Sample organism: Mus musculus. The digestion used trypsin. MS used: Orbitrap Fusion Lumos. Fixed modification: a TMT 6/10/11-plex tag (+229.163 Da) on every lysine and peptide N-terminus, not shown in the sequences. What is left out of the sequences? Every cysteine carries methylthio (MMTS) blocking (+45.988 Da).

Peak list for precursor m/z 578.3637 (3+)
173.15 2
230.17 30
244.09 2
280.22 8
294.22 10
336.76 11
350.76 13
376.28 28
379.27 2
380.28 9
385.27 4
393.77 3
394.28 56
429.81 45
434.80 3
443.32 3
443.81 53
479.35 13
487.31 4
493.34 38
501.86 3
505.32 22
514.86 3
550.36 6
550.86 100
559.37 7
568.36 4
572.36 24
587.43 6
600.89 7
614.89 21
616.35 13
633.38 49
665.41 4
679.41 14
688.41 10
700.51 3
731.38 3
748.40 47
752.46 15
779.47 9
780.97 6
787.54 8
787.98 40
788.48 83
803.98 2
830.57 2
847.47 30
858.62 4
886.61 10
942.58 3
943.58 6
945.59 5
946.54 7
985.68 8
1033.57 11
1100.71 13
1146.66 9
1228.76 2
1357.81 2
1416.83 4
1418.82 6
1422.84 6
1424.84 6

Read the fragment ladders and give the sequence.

The 3+ precursor ion, m/z 578.3637, has neutral mass 1732.069 Da.

y fragments, read from the C-terminus, starting with one water and one proton (19.018):
y1 376.28: +357.26 = K(+229.16)
y2 505.32: +129.04 = E
y3 633.38: +128.06 = Q
y4 748.40: +115.02 = D
y5 847.47: +99.07 = V
y6 946.54: +99.07 = V
y7 1033.57: +87.03 = S
y8 1146.66: +113.09 = L/I
Last y -> MH+ (whole peptide): 586.42 = K(+229.16) with the terminal +229.16

b-ion ladder, read starting at the N-terminus, from a single proton (1.007):
b1 587.43: +586.42 = K(+229.16) with the terminal +229.16
b2 700.51: +113.08 = L/I
b3 787.54: +87.03 = S
b4 886.61: +99.07 = V
b5 985.68: +99.07 = V
b6 1100.71: +115.03 = D
b7 1228.76: +128.05 = Q
b8 1357.81: +129.05 = E
From the final b ion to the whole peptide (MH+ minus water): 357.26 = K(+229.16)

Match: KLSVVDQEK, calculated mass 1732.070 Da. The mass differences alone cannot distinguish L from I.

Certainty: 0.99
Fragment annotation:
mz,ion
230.17,tag ion
244.09,internal DQ
294.22,b1^2
350.76,b2^2
376.28,y1
385.27,b3-H2O^2
394.28,b3^2
434.80,b4-H2O^2
443.81,b4^2
487.31,y2-H2O
493.34,b5^2
505.32,y2
550.86,b6^2
572.36,parent-H2O^3
587.43,b1
614.89,b7^2
616.35,y3-NH3
633.38,y3
679.41,b8^2
700.51,b2
731.38,y4-NH3
748.40,y4
787.54,b3
847.47,y5
858.62,a4
886.61,b4
946.54,y6
985.68,b5
1033.57,y7
1100.71,b6
1146.66,y8
1228.76,b7
1357.81,b8